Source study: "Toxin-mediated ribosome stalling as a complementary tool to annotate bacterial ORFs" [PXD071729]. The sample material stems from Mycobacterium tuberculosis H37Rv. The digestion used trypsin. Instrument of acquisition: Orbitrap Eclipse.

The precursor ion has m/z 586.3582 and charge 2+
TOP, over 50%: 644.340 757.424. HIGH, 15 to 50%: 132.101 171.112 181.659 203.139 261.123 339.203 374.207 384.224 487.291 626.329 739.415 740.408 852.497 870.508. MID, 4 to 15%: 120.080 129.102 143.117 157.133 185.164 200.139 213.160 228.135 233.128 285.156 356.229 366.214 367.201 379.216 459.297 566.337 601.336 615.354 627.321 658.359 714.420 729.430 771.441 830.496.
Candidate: QVGVPYILVAL 99%
Formula: C57H94N12O14; Share of listed intensity explained: 75%; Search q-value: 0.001; Organism: Mycobacterium tuberculosis; Precursor neutral mass: 1170.702 Da; Peptide ends: one end was not made by the enzyme; Order not fixed by the main ion series: Q1-V2, P5-Y6
Explained peaks:
132.101 y1
203.139 y2
228.135 b2
285.156 b3
384.224 b4
644.340 b6
757.424 b7
870.508 b8
366.214 b4-H2O
367.201 b4-NH3
626.329 b6-H2O
739.415 b7-H2O
852.497 b8-H2O
200.139 a2
356.229 a4
729.430 a7
143.117 int(VA-CO)
171.112 int(VA)
185.164 int(LV-CO)
213.160 int(LV)
233.128 int(PY-CO)
261.123 int(PY)
374.207 int(PYI)
487.291 int(PYIL)